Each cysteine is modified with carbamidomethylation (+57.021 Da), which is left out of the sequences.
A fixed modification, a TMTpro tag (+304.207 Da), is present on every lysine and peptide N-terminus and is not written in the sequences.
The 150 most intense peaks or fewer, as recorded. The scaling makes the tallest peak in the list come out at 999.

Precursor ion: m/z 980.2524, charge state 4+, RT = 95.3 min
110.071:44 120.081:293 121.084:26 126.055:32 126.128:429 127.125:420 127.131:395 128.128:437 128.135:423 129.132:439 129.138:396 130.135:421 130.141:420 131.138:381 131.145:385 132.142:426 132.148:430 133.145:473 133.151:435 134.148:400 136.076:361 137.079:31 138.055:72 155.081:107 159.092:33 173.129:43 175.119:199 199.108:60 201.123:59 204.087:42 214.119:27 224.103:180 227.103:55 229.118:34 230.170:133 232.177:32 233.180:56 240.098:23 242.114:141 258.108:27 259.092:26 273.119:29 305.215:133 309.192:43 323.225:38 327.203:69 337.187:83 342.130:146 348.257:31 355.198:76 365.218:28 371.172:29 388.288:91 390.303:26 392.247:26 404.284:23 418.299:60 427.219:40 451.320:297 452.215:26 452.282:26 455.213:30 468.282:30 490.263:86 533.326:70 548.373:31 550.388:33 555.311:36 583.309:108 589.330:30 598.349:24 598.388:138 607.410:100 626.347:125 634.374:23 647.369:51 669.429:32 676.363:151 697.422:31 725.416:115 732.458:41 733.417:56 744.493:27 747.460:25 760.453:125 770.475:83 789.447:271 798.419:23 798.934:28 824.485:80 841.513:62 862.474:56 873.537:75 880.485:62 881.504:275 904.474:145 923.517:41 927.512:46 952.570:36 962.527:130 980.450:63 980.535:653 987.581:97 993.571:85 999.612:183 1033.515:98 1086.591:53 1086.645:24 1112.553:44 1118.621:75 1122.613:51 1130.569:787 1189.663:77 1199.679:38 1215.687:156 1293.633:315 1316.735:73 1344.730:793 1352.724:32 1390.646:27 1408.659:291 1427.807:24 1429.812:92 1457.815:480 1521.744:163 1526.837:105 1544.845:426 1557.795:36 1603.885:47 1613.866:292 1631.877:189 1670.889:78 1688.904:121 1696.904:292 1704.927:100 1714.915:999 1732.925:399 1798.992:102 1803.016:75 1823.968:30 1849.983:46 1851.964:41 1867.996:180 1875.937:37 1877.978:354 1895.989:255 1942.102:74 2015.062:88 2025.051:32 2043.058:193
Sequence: FKDSEEISSTYFPGSIIDYPEDISVSLDR
Estimated confidence: 99%
Modifications: only the fixed ones; Calculated monoisotopic mass: 3916.9755 Da; Precursor error: +1.3 ppm; Intensity explained: 75%; Taxon: Rattus norvegicus; Neutral mass: 3916.980 Da; Order not fixed by the main ion series: K2-D3, P13-I16, S26-D28
Ions assigned:
| m/z | ion |
|---|---|
| 175.119 | y1 |
| 490.263 | y4 |
| 589.330 | y5 |
| 676.363 | y6 |
| 789.447 | y7 |
| 904.474 | y8 |
| 1033.515 | y9 |
| 1130.569 | y10 |
| 1293.633 | y11 |
| 1408.659 | y12 |
| 1521.744 | y13 |
| 1875.937 | y17 |
| 452.282 | b1 |
| 999.612 | b3 |
| 1086.645 | b4 |
| 1215.687 | b5 |
| 1344.730 | b6 |
| 1457.815 | b7 |
| 1544.845 | b8 |
| 1631.877 | b9 |
| 1732.925 | b10 |
| 1895.989 | b11 |
| 2043.058 | b12 |
| 273.119 | y2-NH3 |
| 1112.553 | y10-H2O |
| 1390.646 | y12-H2O |
| 1526.837 | b8-H2O |
| 1613.866 | b9-H2O |
| 1714.915 | b10-H2O |
| 1877.978 | b11-H2O |
| 2025.051 | b12-H2O |
| 1316.735 | a6 |
| 1429.812 | a7 |
| 1603.885 | a9 |
| 1704.927 | a10 |
| 1867.996 | a11 |
| 2015.062 | a12 |
| 155.081 | internal PG |
| 173.129 | internal IS-CO |
| 199.108 | internal PE-CO |
| 201.123 | internal IS |
| 224.103 | internal PGS-H2O |
| 227.103 | internal PE |
| 229.118 | internal ID |
| 242.114 | internal PGS |
| 259.092 | internal EE |
| 342.130 | internal PED |
| 355.198 | internal PGSI |
| 455.213 | internal PEDI |
| 468.282 | internal PGSII |
| 583.309 | internal PGSIID |
| 120.081 | immonium F |
| 136.076 | immonium Y |
| 305.215 | whole tag |
| 126.128 | reporter |
| 127.125 | reporter |
| 127.131 | reporter |
| 128.128 | reporter |
| 128.135 | reporter |
| 129.132 | reporter |
| 129.138 | reporter |
| 130.135 | reporter |
| 130.141 | reporter |
| 131.138 | reporter |
| 131.145 | reporter |
| 132.142 | reporter |
| 132.148 | reporter |
| 133.145 | reporter |
| 133.151 | reporter |
| 134.148 | reporter |
| 121.084 | immonium F 13C |
| 137.079 | immonium Y 13C |

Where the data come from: The sample is from Rattus norvegicus. The sample: material: hippocampus; time: young adult (8 weeks old at start); tmt mix: ethanol gavage and water gavage rats; fraction: 23. The proteins were cleaved with trypsin. The instrument was Q Exactive HF.